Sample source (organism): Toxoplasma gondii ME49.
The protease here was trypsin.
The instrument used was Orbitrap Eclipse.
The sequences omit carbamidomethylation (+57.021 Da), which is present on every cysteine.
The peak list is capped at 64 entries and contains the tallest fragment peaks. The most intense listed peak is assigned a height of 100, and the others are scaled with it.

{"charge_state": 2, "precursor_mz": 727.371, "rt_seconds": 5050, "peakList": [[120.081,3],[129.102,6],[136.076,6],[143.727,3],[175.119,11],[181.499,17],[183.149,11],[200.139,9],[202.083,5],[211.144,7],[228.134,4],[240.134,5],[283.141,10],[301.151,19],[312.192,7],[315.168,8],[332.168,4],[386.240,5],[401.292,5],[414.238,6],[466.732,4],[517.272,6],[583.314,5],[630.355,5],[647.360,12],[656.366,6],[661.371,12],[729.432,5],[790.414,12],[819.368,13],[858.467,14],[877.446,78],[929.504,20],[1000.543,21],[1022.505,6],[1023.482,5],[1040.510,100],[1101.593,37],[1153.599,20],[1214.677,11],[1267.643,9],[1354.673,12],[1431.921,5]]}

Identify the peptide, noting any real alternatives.
#1 VSNLYSEMELLR	99%

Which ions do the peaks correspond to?
- y1, 175.119
- y3, 401.292
- y5, 661.371
- y6, 790.414
- y7, 877.446
- y8, 1040.510
- y9, 1153.599
- y10, 1267.643
- y11, 1354.673
- b3, 301.151
- b4, 414.238
- y8-H2O, 1022.505
- y8-NH3, 1023.482
- b3-H2O, 283.141
- a4, 386.240
- internal-NL-CO, 200.139
- internal-SN, 202.083
- internal-NL, 228.134
- internal-SNL, 315.168
- Y immonium, 136.076
Looks chimeric with: AAPLTAAEVLEAAAR, charge 2, m/z 727.40; its peaks: b3 240.134, y5 517.272, y6 630.355, y7 729.432, y8 858.467, y9 929.504, y10 1000.543, y11 1101.593, y12 1214.677